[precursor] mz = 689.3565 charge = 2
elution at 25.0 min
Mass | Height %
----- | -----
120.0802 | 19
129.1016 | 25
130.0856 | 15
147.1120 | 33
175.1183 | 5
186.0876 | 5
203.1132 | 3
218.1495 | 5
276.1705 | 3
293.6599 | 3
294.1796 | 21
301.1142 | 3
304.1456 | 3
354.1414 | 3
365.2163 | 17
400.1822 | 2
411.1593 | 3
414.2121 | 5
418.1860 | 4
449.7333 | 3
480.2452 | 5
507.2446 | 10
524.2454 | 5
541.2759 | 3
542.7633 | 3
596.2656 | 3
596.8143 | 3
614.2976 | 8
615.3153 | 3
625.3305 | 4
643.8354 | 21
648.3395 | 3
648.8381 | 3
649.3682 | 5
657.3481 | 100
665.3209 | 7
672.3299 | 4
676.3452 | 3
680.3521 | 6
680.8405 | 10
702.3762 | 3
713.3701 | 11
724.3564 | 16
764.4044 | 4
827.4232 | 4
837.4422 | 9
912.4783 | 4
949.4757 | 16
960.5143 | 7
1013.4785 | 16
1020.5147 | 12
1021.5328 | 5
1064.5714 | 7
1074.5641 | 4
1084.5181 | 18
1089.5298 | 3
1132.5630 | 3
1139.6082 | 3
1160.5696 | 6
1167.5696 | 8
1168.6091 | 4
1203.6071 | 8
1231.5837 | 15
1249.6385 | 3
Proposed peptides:
- M[Oxidation]RNPVVNADAFK 0.90
Modified residues: oxidation on M1 | Formula: C59H96N18O18S | Theoretical neutral mass: 1376.6871 Da | Error: +8.3 ppm | Share of listed intensity explained: 69% | Bond coverage: 9 of 11 | Protein: DNA replication licensing factor mcm-5 (mcm-5, Q21902) | Precursor neutral mass: 1376.698 Da
Ions assigned: 120.0802: imm F; 129.1016: y1-H2O; 130.0856: y1-NH3; 147.1120: y1; 186.0876: int(NA); 276.1705: y2-H2O; 294.1796: y2; 301.1142: int(NAD); 304.1456: b2; 365.2163: y3; 400.1822: b3-H2O; 414.2121: b7^2+; 418.1860: b3; 449.7333: b8^2+; 480.2452: y4; 507.2446: b9^2+; 542.7633: b10^2+; 614.2976: b5; 657.3481: parent-CH4SO^2+; 665.3209: y6; 680.3521: parent-H2O^2+; 680.8405: parent-NH3^2+; 713.3701: b6; 764.4044: y7; 827.4232: b7; 960.5143: y9; 1013.4785: b9; 1020.5147: b10-CH4SO; 1074.5641: y10; 1084.5181: b10; 1231.5837: b11

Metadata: Sample organism: Caenorhabditis elegans. Sample details: material: embryos; treatment: heat stress (26 °C); extract: GFP-Trap immunoprecipitation. The enzyme used for digestion was trypsin. The instrument in this experiment was Orbitrap Exploris 480; ions were fragmented by HCD.